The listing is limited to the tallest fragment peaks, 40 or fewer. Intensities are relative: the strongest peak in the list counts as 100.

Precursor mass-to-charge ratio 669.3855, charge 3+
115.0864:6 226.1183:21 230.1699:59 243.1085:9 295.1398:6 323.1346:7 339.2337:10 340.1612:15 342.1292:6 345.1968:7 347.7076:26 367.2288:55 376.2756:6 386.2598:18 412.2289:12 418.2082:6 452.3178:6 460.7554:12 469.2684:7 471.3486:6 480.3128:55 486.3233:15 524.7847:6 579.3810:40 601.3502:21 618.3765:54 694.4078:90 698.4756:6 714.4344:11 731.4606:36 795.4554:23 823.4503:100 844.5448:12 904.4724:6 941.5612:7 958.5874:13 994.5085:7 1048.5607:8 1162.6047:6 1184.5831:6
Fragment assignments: y_3 (618.38) | y_4 (731.46) | y_5 (844.54) | y_6 (958.59) | b_1 (367.23) | b_2 (480.31) | b_3 (579.38) | b_4 (694.41) | b_4++ (347.71) | b_5 (823.45) | b_5++ (412.23) | b_6++ (460.76) | b_7 (1048.56) | b_7++ (524.78) | b_8 (1162.60) | y_2-H2O (243.11) | y_3-NH3 (601.35) | y_4-NH3 (714.43) | y_6-NH3 (941.56) | a_1 (339.23) | a_2 (452.32) | a_5 (795.46) | int PQ (226.12) | int PQN (340.16) | int DEP (342.13) | int IK[+229.1629] (471.35) | int K[+229.1629]Q (486.32) | int NLIK[+229.1629] (698.48) | tag ion (230.17)
Peptide candidates: {"[+229.1629]-HLVDEPQNLIK[+229.1629]QN": "almost certain"}
Elemental formula: C83[13C]8H150N22[15N]2O26 | Theoretical neutral mass: 2005.1362 Da | Precursor mass error: -0.8 ppm | Matched intensity: 90% | Bonds covered: 10 of 12 | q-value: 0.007 | From protein: Albumin (ALB, P02769) | Protein's organism: Bos taurus | Observed mass: 2005.135 Da | Residues whose order the peaks leave open: K11-N13

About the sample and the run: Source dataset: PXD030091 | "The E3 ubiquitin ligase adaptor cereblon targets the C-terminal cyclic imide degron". The study covers Homo sapiens and Bos taurus. Conditions of this sample: strain: MM.1S; material: cells. The proteins were cleaved with trypsin. Peptides were fragmented with HCD and the spectra were recorded on Orbitrap Fusion Lumos.